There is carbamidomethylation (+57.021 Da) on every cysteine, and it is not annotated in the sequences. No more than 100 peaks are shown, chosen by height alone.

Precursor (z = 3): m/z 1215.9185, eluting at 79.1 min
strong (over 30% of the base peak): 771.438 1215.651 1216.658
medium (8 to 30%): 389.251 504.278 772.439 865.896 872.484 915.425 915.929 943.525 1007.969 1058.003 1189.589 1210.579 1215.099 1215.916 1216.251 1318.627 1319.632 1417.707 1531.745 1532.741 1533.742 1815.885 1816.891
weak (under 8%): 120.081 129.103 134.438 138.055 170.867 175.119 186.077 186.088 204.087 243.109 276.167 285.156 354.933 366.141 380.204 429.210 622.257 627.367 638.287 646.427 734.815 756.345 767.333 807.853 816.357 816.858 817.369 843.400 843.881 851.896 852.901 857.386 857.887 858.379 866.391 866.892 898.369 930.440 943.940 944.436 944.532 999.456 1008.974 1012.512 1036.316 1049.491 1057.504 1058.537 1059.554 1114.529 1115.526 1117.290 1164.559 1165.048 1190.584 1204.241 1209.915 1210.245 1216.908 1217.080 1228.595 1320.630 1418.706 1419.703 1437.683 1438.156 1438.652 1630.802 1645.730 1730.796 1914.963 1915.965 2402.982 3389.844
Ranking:
- KNHEEEMKEFSNQVVGQVNVEMDATPGIDLTR picked at isotope +1 (good)
Calculated monoisotopic mass: 3643.7247 Da; Backbone bonds with an ion: 21 of 31
Assigned peaks: 175.12 = y1; 276.17 = y2; 389.25 = y3; 504.28 = y4; 771.44 = y7; 872.48 = y8; 943.53 = y9; 1058.54 = y10; 1189.59 = y11; 1318.63 = y12; 1417.71 = y13; 1531.75 = y14; 1630.80 = y15; 1815.89 = y17; 1914.96 = y18; 380.20 = b3; 638.29 = b5; 767.33 = b6; 898.37 = b7; 816.36 = b13 2+; 1730.80 = b14; 865.90 = b14 2+; 915.43 = b15 2+; 943.94 = b16 2+; 1007.97 = b17 2+; 1057.50 = b18 2+; 1114.53 = b19 2+; 1228.60 = b21 2+; 807.85 = b13-NH3 2+; 857.39 = b14-NH3 2+; 999.46 = b17-NH3 2+; 1209.92 = precursor-NH3 3+; 186.09 = internal-GQ; 243.11 = internal-NQ; 285.16 = internal-VGQ; 429.21 = internal-SNQV; 120.08 = imm(F); 772.44 = y7 iso1; 816.86 = b13 2+ iso1; 857.89 = b14-NH3 2+ iso1; 866.39 = b14 2+ iso1; 866.89 = b14 2+ iso2; 915.93 = b15 2+ iso1; 944.44 = b16 2+ iso1; 944.53 = y9 iso1; 1058.00 = b18 2+ iso1; 1190.58 = y11 iso1; 1210.25 = precursor-NH3 3+ iso1; 1210.58 = precursor-NH3 3+ iso2; 1319.63 = y12 iso1; 1320.63 = y12 iso2; 1418.71 = y13 iso1; 1419.70 = y13 iso2; 1532.74 = y14 iso1; 1533.74 = y14 iso2; 1816.89 = y17 iso1; 1915.97 = y18 iso1

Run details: Species of origin: Homo sapiens. Sample conditions: material: kidney tissue; method: LC-MS/MS, Q Exactive HF. Proteins were subjected to digestion with trypsin. Fragmentation by HCD.